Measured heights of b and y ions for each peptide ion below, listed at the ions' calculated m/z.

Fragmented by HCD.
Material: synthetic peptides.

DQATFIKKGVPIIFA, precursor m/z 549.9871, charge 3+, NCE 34
237.123	999	y2
244.093	749	b2
315.130	240	b3
350.207	20	y3
416.178	110	b4
544.809	20	b10^2+
560.344	10	y5
563.246	30	b5
593.335	20	b11^2+
649.877	130	b12^2+
676.330	30	b6
702.934	10	y13^2+
706.419	60	b13^2+
1088.610	40	b10

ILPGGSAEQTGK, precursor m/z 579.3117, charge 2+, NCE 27
227.175	40	b2
466.228	999	y10^2+
522.770	20	y11^2+
777.374	10	y8
834.395	30	y9
931.448	100	y10

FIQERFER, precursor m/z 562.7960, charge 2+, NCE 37
175.119	999	y1
261.160	187	b2
304.169	462	y4^2+
368.690	75	y5^2+
389.218	87	b3
432.720	137	y6^2+
451.230	262	y3
489.262	237	y7^2+
518.261	25	b4
607.331	37	y4
674.362	150	b5
736.374	37	y5
821.430	75	b6
864.432	87	y6
950.473	275	b7
977.516	25	y7

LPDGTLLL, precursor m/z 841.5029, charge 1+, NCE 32
211.144	100	b2
245.186	60	y2
326.171	110	b3
383.193	110	b4
484.240	709	b5
597.324	999	b6
710.408	370	b7
728.419	350	y7

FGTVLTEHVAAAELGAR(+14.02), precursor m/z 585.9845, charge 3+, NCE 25
189.135	30	y1
205.097	200	b2
215.642	20	y4^2+
260.172	20	y2
306.145	170	b3
315.682	10	y6^2+
317.193	230	y3
405.213	40	b4
430.277	180	y4
443.227	30	b8^2+
492.761	30	b9^2+
504.783	130	y10^2+
518.297	30	b5
528.280	30	b10^2+
559.320	170	y5
563.798	50	b11^2+
569.304	70	y11^2+
599.317	10	b12^2+
619.828	410	y12^2+
630.357	220	y6
663.838	40	b13^2+
676.370	999	y13^2+
701.394	260	y7
725.904	509	y14^2+
772.431	430	y8
776.428	440	y15^2+
804.939	549	y16^2+
871.500	120	y9
885.446	30	b8
984.515	20	b9
1008.559	40	y10
1055.552	20	b10
1126.589	20	b11

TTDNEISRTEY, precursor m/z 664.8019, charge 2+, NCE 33
182.081	170	y1
203.103	400	b2
318.130	80	b3
412.171	20	y3
432.173	70	b4
459.220	20	b8^2+
561.215	160	b5
568.273	180	y4
655.305	999	y5
674.299	10	b6
768.389	909	y6
897.431	390	y7
917.432	120	b8
1011.474	509	y8
1018.480	40	b9
1126.501	949	y9
1147.523	90	b10
1227.549	70	y10

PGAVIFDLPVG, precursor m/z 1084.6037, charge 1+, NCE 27
155.081	10	b2
226.119	120	b3
272.160	250	y3
325.187	549	b4
385.245	60	y4
438.271	460	b5
585.340	350	b6
647.340	50	y6
700.366	999	b7
760.424	30	y7
813.451	799	b8
910.503	60	b9
1009.572	110	b10

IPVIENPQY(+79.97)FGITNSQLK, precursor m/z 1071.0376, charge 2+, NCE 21
260.197	90	y2
310.213	240	b3
423.297	230	b4
552.339	669	b5
589.330	80	y5
666.382	989	b6
690.378	410	y6
738.350	120	y12^2+
859.893	70	y14^2+
860.484	230	y8
916.435	400	y15^2+
1007.552	270	y9
1014.496	639	y17^2+
1134.523	260	b9
1250.582	100	y10
1281.592	120	b10
1451.697	300	b12
1475.693	999	y12
1589.736	619	y13

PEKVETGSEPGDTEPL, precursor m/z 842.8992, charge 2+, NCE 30
132.102	30	y1
227.103	30	b2
229.155	999	y2
355.198	40	b3
358.197	10	y3
454.266	40	b4
583.309	50	b5
613.780	30	b12^2+
664.304	20	b13^2+
684.356	40	b6
728.346	130	y7
728.826	50	b14^2+
741.378	20	b7
777.352	20	b15^2+
828.410	40	b8
957.452	200	b9
1226.554	40	b12
1327.601	30	b13
1456.644	220	b14